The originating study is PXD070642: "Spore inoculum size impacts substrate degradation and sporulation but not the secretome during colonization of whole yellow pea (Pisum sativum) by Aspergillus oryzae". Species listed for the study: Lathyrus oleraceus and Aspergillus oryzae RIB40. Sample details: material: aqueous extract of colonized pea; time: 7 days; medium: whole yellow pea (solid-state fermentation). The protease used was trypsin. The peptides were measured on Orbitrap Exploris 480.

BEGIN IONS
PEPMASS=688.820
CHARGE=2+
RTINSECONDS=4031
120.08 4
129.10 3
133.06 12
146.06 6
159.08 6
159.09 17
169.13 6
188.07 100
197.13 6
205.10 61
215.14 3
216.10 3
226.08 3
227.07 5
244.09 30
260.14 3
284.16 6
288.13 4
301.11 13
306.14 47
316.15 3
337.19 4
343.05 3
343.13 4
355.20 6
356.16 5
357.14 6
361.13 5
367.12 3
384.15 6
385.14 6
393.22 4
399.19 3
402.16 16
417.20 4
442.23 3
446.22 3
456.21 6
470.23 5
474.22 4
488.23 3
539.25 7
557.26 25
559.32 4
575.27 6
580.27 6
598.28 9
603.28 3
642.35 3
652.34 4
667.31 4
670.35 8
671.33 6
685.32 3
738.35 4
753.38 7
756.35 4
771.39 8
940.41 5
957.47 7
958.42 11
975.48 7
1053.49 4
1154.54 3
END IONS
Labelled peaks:
205.10: y(1) +W
306.14: y(2) +T
975.48: y(9)
244.09: b(2) +DQ
301.11: b(3) +G
402.16: b(4) +T
598.28: b(6) +PV
685.32: b(7) +S
756.35: b(8) +A
958.42: b(10) +SD
288.13: y(2)-H2O
603.28: y(5)-H2O
957.47: y(9)-H2O
226.08: b(2)-H2O
227.07: b(2)-NH3
384.15: b(4)-H2O
385.14: b(4)-NH3
580.27: b(6)-H2O
667.31: b(7)-H2O
738.35: b(8)-H2O
940.41: b(10)-H2O
1053.49: b(11)-H2O
1154.54: b(12)-H2O
216.10: a(2)
159.08: internal-GT
169.13: internal-PV-CO
197.13: internal-PV
215.14: internal-LT
284.16: internal-PVS
316.15: internal-SDL
355.20: internal-GTPV
361.13: internal-SASD
417.20: internal-SDLT
442.23: internal-PVSAS
557.26: internal-PVSASD
159.09: Imm-W
Peptide call: DQGTPVSASDLTW, 99%
Mods: none
Chemical formula: C59H89N15O23
Theoretical neutral mass: 1375.6256 Da
Explained intensity: 60%
Backbone bonds with an ion: 9 of 12
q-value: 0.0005
Protein: glucan 1,4-alpha-glucosidase (AO090003000321, Q2ULP9)
Residues: 432-444
Measured neutral mass: 1375.625 Da
Specificity: one end was not made by the enzyme